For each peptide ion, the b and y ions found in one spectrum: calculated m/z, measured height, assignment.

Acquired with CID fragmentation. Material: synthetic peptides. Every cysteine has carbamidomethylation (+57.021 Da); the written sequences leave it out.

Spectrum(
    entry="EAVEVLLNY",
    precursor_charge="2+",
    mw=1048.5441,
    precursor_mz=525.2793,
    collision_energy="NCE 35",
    peaks=[(182.08,7969,"y1"),(201.09,641,"b2"),(296.12,10000,"y2"),(300.16,699,"b3"),(409.21,9863,"y3"),(429.20,3218,"b4"),(522.29,14,"y4"),(528.27,108,"b5"),(621.36,2756,"y5"),(641.35,9844,"b6"),(750.40,1772,"y6"),(754.43,8188,"b7"),(849.47,648,"y7"),(868.48,9399,"b8"),(920.51,162,"y8")]
)

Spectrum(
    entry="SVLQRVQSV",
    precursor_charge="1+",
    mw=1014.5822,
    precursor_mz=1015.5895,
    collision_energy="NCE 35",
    peaks=[(300.19,155,"b3"),(333.18,143,"y3"),(428.25,1196,"b4"),(432.25,151,"y4"),(584.35,10000,"b5"),(588.35,1126,"y5"),(683.42,2607,"b6"),(716.40,1370,"y6"),(811.48,3586,"b7"),(829.49,2561,"y7"),(898.51,7720,"b8"),(928.56,666,"y8")]
)

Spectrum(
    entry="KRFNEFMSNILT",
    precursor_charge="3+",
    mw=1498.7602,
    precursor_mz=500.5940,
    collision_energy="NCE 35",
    peaks=[(143.11,2,"b2²⁺"),(233.15,231,"y2"),(273.66,29,"b4²⁺"),(285.20,63,"b2"),(338.18,183,"b5²⁺"),(346.23,46,"y3"),(411.72,740,"b6²⁺"),(432.27,121,"b3"),(460.28,105,"y4"),(477.24,591,"b7²⁺"),(520.75,61,"b8²⁺"),(546.31,94,"b4"),(547.31,70,"y5"),(577.77,699,"b9²⁺"),(634.32,4937,"b10²⁺"),(675.36,168,"b5"),(678.35,156,"y6"),(686.34,767,"y11²⁺"),(690.86,10000,"b11²⁺"),(822.43,59,"b6"),(825.42,19,"y7"),(953.47,17,"b7"),(954.46,9,"y8"),(1040.50,4,"b8"),(1154.54,11,"b9")]
)

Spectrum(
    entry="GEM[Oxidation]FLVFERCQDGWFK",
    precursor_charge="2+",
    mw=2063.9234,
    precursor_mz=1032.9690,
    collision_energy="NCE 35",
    peaks=[(294.18,739,"y2"),(334.11,273,"b3"),(480.26,1013,"y3"),(481.18,885,"b4"),(537.28,10000,"y4"),(548.75,637,"y8²⁺"),(563.27,462,"b9²⁺"),(594.26,381,"b5"),(613.27,529,"y9²⁺"),(643.29,163,"b10²⁺"),(652.31,1458,"y5"),(693.33,1077,"b6"),(707.32,531,"b11²⁺"),(736.34,817,"y11²⁺"),(764.83,785,"b12²⁺"),(780.37,859,"y6"),(792.89,981,"y12²⁺"),(793.34,632,"b13²⁺"),(840.40,1510,"b7"),(866.42,2012,"y13²⁺"),(886.38,6431,"b14²⁺"),(939.94,3821,"y14²⁺"),(940.40,4819,"y7"),(959.92,2324,"b15²⁺"),(969.44,4993,"b8"),(1004.46,3181,"y15²⁺"),(1096.50,3831,"y8"),(1125.54,1376,"b9"),(1225.54,1528,"y9"),(1285.57,334,"b10"),(1372.61,3347,"y10"),(1413.63,1514,"b11"),(1471.68,2102,"y11"),(1528.66,9360,"b12"),(1584.76,223,"y12"),(1585.68,959,"b13"),(1731.83,209,"y13"),(1771.76,1526,"b14"),(1878.87,69,"y14"),(1918.83,531,"b15")]
)

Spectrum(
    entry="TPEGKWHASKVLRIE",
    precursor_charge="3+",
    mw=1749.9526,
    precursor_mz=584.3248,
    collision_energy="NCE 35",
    peaks=[(199.11,998,"b2"),(209.13,133,"y3²⁺"),(257.14,35,"b5²⁺"),(261.14,214,"y2"),(315.20,196,"y5²⁺"),(328.15,800,"b3"),(350.18,133,"b6²⁺"),(379.25,590,"y6²⁺"),(385.17,267,"b4"),(417.25,886,"y3"),(418.71,721,"b7²⁺"),(422.77,1425,"y7²⁺"),(454.22,3308,"b8²⁺"),(458.28,2124,"y8²⁺"),(497.74,3120,"b9²⁺"),(526.81,1753,"y9²⁺"),(530.33,3564,"y4"),(561.79,3525,"b10²⁺"),(611.32,1530,"b11²⁺"),(619.85,4099,"y10²⁺"),(629.40,6641,"y5"),(683.90,922,"y11²⁺"),(699.35,466,"b6"),(712.41,10000,"y12²⁺"),(745.91,878,"b13²⁺"),(757.49,2654,"y6"),(776.93,7251,"y13²⁺"),(802.46,5425,"b14²⁺"),(825.46,2610,"y14²⁺"),(836.40,1108,"b7"),(844.53,3992,"y7"),(907.44,786,"b8"),(915.56,1342,"y8"),(994.47,238,"b9"),(1052.62,381,"y9"),(1122.57,8,"b10"),(1238.70,128,"y10")]
)

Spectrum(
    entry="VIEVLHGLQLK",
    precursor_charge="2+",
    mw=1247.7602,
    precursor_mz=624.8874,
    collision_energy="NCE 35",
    peaks=[(213.16,976,"b2"),(260.20,582,"y2"),(342.20,2260,"b3"),(346.21,52,"b6²⁺"),(348.21,1638,"y6²⁺"),(388.26,3770,"y3"),(431.26,111,"b8²⁺"),(441.27,1904,"b4"),(454.29,1202,"y8²⁺"),(495.29,5991,"b9²⁺"),(501.34,674,"y4"),(518.81,3059,"y9²⁺"),(554.35,933,"b5"),(558.36,3445,"y5"),(575.35,2234,"y10²⁺"),(691.41,1677,"b6"),(695.42,4636,"y6"),(748.44,829,"b7"),(808.50,3088,"y7"),(861.52,8735,"b8"),(907.57,1809,"y8"),(989.58,10000,"b9"),(1036.61,3093,"y9"),(1102.66,1755,"b10")]
)

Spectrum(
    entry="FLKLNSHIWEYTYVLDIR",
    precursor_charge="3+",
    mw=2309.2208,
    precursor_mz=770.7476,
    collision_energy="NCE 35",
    peaks=[(261.16,457,"b2"),(288.20,6787,"y2"),(308.19,59,"y5²⁺"),(352.21,119,"b6²⁺"),(389.25,356,"b3"),(389.73,356,"y6²⁺"),(403.23,1267,"y3"),(420.74,1843,"b7²⁺"),(440.25,341,"y7²⁺"),(477.28,2291,"b8²⁺"),(502.34,679,"b4"),(516.31,2676,"y4"),(570.32,2100,"b9²⁺"),(586.30,390,"y9²⁺"),(615.38,4370,"y5"),(616.38,1785,"b5"),(634.84,5068,"b10²⁺"),(679.34,760,"y10²⁺"),(703.41,643,"b6"),(716.37,4436,"b11²⁺"),(778.45,3496,"y6"),(804.41,483,"y12²⁺"),(840.47,2778,"b7"),(848.43,3970,"b13²⁺"),(879.49,4287,"y7"),(897.96,4729,"b14²⁺"),(904.95,771,"y14²⁺"),(953.56,1864,"b8"),(954.51,4224,"b15²⁺"),(961.49,2510,"y15²⁺"),(1012.02,10000,"b16²⁺"),(1025.54,3662,"y16²⁺"),(1042.56,4563,"y8"),(1068.56,649,"b17²⁺"),(1082.08,178,"y17²⁺"),(1139.64,527,"b9"),(1171.60,2859,"y9"),(1268.68,603,"b10"),(1357.68,2534,"y10"),(1431.74,258,"b11"),(1470.76,187,"y11"),(1532.79,137,"b12"),(1695.85,11,"b13")]
)

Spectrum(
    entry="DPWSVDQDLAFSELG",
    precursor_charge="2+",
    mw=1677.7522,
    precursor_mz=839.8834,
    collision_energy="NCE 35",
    peaks=[(318.17,91,"y3"),(399.17,955,"b3"),(405.20,969,"y4"),(486.20,433,"b4"),(552.27,2205,"y5"),(585.27,1112,"b5"),(623.30,1585,"y6"),(700.29,310,"b6"),(736.39,10000,"y7"),(828.35,596,"b7"),(943.38,282,"b8"),(979.47,309,"y9"),(1056.46,2607,"b9"),(1094.50,3617,"y10"),(1127.50,3071,"b10"),(1274.57,3767,"b11"),(1280.60,324,"y12"),(1361.60,446,"b12"),(1490.64,2780,"b13")]
)

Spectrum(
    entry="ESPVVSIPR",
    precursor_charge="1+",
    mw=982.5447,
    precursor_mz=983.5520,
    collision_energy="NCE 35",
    peaks=[(314.13,67,"b3"),(385.26,548,"y3"),(413.20,180,"b4"),(472.29,710,"y4"),(512.27,362,"b5"),(571.36,488,"y5"),(599.30,401,"b6"),(670.42,182,"y6"),(712.39,429,"b7"),(767.48,952,"y7"),(854.51,10000,"y8")]
)

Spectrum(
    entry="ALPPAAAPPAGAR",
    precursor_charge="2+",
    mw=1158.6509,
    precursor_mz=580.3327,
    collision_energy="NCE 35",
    peaks=[(175.12,6,"y1"),(185.13,23,"b2"),(246.16,2,"y2"),(282.18,37,"b3"),(303.18,13,"y3"),(355.70,1,"y8²⁺"),(374.21,7,"y4"),(379.23,12,"b4"),(391.22,3,"y9²⁺"),(450.27,43,"b5"),(471.27,1,"y5"),(488.27,10000,"y11²⁺"),(521.31,142,"b6"),(544.81,37,"y12²⁺"),(568.32,331,"y6"),(592.35,245,"b7"),(639.36,116,"y7"),(689.40,19,"b8"),(710.39,50,"y8"),(781.43,15,"y9"),(786.45,1,"b9"),(857.49,7,"b10"),(878.48,170,"y10"),(914.51,16,"b11"),(975.54,74,"y11"),(985.55,7,"b12")]
)